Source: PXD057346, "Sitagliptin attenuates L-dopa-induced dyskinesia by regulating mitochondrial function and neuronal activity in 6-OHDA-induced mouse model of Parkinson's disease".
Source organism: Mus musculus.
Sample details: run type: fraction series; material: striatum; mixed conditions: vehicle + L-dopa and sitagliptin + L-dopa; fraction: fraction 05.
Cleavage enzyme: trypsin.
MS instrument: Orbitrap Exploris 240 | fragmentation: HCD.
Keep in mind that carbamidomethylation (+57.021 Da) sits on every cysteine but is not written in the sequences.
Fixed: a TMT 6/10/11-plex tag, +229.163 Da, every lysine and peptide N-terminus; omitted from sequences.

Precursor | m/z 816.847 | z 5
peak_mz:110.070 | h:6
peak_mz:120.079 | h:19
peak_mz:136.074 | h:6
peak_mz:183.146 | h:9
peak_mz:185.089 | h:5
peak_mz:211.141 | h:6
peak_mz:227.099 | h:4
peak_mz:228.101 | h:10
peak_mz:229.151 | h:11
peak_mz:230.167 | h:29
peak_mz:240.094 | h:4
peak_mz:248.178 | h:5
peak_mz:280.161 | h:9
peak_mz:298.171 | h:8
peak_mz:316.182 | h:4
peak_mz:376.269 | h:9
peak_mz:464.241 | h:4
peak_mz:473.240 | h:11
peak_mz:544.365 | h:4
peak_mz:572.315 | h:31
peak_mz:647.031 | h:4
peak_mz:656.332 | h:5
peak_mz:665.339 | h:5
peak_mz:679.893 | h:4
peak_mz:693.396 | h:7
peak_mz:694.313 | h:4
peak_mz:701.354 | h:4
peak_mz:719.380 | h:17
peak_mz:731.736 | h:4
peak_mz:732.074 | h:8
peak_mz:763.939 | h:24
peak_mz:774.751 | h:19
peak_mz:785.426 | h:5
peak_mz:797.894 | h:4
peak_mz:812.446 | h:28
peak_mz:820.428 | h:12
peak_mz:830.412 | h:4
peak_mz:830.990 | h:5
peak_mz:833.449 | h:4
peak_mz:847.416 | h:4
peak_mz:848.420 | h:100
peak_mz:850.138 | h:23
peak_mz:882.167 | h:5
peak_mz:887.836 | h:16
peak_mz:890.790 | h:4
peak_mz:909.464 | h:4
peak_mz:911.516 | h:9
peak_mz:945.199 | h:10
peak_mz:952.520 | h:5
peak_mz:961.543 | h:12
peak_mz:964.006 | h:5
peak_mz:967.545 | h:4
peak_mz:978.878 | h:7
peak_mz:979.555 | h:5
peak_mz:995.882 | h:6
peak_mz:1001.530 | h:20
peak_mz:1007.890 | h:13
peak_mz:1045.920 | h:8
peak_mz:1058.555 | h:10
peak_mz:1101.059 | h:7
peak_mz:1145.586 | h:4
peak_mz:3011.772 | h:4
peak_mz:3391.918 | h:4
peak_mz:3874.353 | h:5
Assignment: NLDFEPLSTTALILEDRPANLPAKPAEEAQK isolated at M+1 (high, 90%)
Mods: only the fixed ones; Chemical formula: C174[13C]12H303N42[15N]3O56; Matched intensity: 73%; Organism: Mus musculus; Precursor neutral mass: 4079.199 Da (M+1 peak)
Peak assignments: 376.269 [y1], 833.449 [y5], 1001.530 [y7], 679.893 [y8++], 763.939 [y10++], 961.543 [y14++], 693.396 [y15+++], 731.736 [y16+++], 774.751 [y17+++], 812.446 [y18+++], 850.138 [y19+++], 887.836 [y20+++], 911.516 [y21+++], 945.199 [y22+++], 978.878 [y23+++], 1007.890 [y24+++], 572.315 [b3], 719.380 [b4], 848.420 [b5], 1058.555 [b7], 1145.586 [b8], 830.412 [b5-H2O], 820.428 [a5], 183.146 [internal-PL-CO], 211.141 [internal-PL], 227.099 [internal-EP], 280.161 [internal-PLS-H2O], 298.171 [internal-PLS], 120.079 [imm(F)], 230.167 [whole tag], 732.074 [y16+++ iso1]